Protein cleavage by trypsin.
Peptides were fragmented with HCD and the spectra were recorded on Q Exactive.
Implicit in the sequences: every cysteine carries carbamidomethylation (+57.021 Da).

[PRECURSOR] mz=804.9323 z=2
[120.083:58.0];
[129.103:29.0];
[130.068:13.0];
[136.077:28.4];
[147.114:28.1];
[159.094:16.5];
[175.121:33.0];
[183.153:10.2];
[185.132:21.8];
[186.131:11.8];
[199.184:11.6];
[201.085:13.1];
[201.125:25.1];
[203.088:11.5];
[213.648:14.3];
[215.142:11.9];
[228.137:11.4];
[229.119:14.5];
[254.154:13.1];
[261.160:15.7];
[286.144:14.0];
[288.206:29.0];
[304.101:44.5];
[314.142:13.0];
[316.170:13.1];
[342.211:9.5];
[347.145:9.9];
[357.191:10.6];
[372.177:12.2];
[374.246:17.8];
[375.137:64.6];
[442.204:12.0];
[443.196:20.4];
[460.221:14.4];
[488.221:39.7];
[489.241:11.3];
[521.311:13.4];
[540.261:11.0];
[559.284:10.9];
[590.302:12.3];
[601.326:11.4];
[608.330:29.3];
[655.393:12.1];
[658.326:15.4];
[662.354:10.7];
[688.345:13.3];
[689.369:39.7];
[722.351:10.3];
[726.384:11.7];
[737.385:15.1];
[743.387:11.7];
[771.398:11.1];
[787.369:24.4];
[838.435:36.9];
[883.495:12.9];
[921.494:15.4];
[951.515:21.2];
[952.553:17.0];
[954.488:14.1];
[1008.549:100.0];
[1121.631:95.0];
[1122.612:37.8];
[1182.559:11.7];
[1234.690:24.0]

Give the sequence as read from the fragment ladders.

Precursor neutral mass is 1607.850 Da (m/z 804.9323, charge state 2+).

y series | from C-terminus | start H2O + H+ (19.018):
y1 147.114: +128.096 = K
y3 374.246: +227.132 = a gap that could be A + R, or L/I + N, or Q + V
y4 521.311: +147.065 = F
y5 608.330: +87.019 = S
y6 737.385: +129.055 = E
y7 838.435: +101.050 = T
y8 951.515: +113.080 = L/I
y9 1008.549: +57.034 = G
y10 1121.631: +113.082 = L/I
Delta (MH+ - last y): 487.23 = a stretch that the mass alone does not identify

b fragments, read from the N-terminus, starting with one proton (1.007):
b 304.101: +303.094 = a stretch that the mass alone does not identify
b 375.137: +71.036 = A
b 488.221: +113.084 = L/I
b 658.326: +170.105 = a gap that could be A + V, or G + L/I
b 771.398: +113.072 = L/I

Partial sequence: <303.094>ALLGLTESF<227.132>K. Mass does not tell L from I, so L stands for either.

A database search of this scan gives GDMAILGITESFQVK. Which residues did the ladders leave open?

303.094 = GDM (calculated 303.089)
227.132 = QV (calculated 227.127)
The peptide's calculated mass is 1607.823 Da.

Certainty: secure
Ion assignments: y1 at 147.11, y3 at 374.25, y4 at 521.31, y5 at 608.33, y6 at 737.39, y7 at 838.44, y8 at 951.52, y9 at 1008.55, y10 at 1121.63, y11 at 1234.69, b3 at 304.10, b4 at 375.14, b5 at 488.22, b7 at 658.33, b8 at 771.40, y1-18 at 129.10, AI internal at 185.13, MA internal at 203.09, IT internal at 215.14, QV internal at 228.14, MAI internal at 316.17, imm F at 120.08